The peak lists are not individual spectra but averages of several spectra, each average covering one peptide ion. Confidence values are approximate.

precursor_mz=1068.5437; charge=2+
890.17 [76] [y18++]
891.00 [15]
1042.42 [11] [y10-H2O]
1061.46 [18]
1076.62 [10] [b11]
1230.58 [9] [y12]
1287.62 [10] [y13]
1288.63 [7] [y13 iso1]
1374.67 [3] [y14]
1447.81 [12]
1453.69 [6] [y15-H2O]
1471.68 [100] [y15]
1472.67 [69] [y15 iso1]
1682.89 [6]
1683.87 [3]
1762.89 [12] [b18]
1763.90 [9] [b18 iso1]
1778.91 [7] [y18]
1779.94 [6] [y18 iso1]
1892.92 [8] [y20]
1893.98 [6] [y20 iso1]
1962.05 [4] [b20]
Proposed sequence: (+144.10)-VGGPPLPSGGLPGTDNSDQAR
Match confidence: high, 90%
PTMs: an iTRAQ 4-plex tag on the N-terminus
Molecular formula: C87[13C]3H146N27[15N]O32
Calculated mass: 2135.0729 Da
Share of listed intensity explained: 87%
Protein: Oxygen-evolving enhancer protein 3-2, chloroplastic (PSBQ2, Q41932)
Position in protein: 89-109
Protein's organism: Arabidopsis thaliana

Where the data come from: Species: Arabidopsis thaliana. Peptides were fragmented with CID. MS2 resolution: low (0.5 m/z tolerance).